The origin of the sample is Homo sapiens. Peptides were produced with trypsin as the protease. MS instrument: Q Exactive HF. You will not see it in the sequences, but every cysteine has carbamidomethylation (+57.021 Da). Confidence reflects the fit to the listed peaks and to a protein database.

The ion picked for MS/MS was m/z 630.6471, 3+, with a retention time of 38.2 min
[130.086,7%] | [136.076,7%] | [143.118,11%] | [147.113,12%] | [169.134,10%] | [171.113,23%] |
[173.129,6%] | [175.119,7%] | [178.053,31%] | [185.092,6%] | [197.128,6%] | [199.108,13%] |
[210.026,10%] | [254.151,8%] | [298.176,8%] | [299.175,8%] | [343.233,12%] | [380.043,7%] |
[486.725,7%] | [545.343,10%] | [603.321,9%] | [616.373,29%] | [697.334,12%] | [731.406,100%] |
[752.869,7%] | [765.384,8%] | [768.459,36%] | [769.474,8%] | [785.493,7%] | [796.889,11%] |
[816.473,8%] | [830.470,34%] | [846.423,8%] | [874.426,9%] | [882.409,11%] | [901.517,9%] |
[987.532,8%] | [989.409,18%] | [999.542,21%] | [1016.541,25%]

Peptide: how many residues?
Residues: 17.

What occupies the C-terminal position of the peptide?
K (lysine).

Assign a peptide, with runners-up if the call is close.
TPVAQM(+15.99)TEDAVDAERLK
Est. probability: 0.99
Competing matches: none

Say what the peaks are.
731.406 y6, 830.470 y7, 616.373 y5, 1016.541 y9, 171.113 a2, 989.409 b9, 199.108 b2, 697.334 y12^2, 147.113 y1, 796.889 y14^2, 545.343 y4, 169.134 int PV-CO, 901.517 y8, 846.423 y15^2, 298.176 b3, 130.086 y1-NH3, 197.128 int PV

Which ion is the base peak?
The m/z 731.406 peak is y6, meaning the last 6 residues (DAERLK), charge 1+.